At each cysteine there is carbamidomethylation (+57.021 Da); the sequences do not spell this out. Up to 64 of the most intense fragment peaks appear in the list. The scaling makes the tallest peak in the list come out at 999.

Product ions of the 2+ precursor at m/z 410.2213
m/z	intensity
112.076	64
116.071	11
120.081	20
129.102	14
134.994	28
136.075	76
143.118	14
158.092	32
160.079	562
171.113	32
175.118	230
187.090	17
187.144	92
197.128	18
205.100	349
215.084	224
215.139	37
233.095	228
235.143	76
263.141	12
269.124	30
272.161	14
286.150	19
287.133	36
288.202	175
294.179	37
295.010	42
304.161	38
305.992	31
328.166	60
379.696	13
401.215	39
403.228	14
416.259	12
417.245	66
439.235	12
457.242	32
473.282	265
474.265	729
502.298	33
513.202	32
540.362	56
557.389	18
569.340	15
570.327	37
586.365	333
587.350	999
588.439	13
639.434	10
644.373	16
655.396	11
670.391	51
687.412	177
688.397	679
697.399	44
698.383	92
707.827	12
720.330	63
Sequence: MTLGLQ(+0.98)R 0.99
Formula: C34H62N10O11S
Theoretical neutral mass: 818.4320 Da
Matched intensity: 63%
Measured neutral mass: 818.428 Da
Order not shown by the fragments: none
Matched peaks:
175.118  y1
304.161  y2
417.245  y3
474.265  y4
587.350  y5
294.179  y5++
688.397  y6
233.095  b2
158.092  y1-NH3
286.150  y2-H2O
287.133  y2-NH3
457.242  y4-NH3
570.327  y5-NH3
670.391  y6-H2O
215.084  b2-H2O
328.166  b3-H2O
205.100  a2
401.215  p-H2O++
143.118  internal LG-CO
171.113  internal LG
187.144  internal TL-CO
197.128  internal TL-H2O
215.139  internal TL
272.161  internal TLG

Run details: Sample origin: Homo sapiens. Digestion of the proteins employed trypsin. Fragmentation: HCD.